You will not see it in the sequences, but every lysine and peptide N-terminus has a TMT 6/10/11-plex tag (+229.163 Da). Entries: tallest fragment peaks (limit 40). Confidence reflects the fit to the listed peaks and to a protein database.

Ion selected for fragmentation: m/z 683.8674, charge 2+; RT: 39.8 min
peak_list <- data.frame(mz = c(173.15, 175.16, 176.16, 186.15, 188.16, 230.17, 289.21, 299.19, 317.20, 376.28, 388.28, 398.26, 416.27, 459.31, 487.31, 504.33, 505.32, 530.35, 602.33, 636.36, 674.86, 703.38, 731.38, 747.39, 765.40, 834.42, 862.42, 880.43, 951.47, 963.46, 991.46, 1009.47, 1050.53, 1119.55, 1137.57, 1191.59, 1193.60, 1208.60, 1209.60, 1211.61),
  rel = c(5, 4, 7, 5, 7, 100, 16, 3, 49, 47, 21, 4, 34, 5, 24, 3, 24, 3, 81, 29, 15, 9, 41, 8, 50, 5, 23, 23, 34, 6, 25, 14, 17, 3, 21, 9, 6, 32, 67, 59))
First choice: SVADEMEK
Confidence: very high
Theoretical neutral mass: 1365.7216 Da
Error: -1.0 ppm
Matched intensity: 74%
Cleavages seen: 7 of 7
Species: Drosophila melanogaster
Observed mass: 1365.720 Da
Residues whose order the peaks leave open: none
Peak identities: y1 376.28, y2 505.32, y3 636.36, y4 765.40, y5 880.43, y6 951.47, y7 1050.53, b1 317.20, b2 416.27, b3 487.31, b4 602.33, b5 731.38, b6 862.42, b7 991.46, y4-H2O 747.39, b2-H2O 398.26, a1 289.21, a2 388.28, a3 459.31, a5 703.38, a6 834.42, a7 963.46, parent-H2O(2+) 674.86, cleaved tag 230.17

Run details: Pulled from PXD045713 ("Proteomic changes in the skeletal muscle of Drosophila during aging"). Sample origin: Drosophila melanogaster. The sample: run type: fraction series; strain: w1118; material: thorax (skeletal muscle), male; mixed conditions: age 1 week and 8 weeks; fraction: 1. Peptides were generated by digestion with trypsin. Spectra from Orbitrap Fusion, fragmentation method HCD.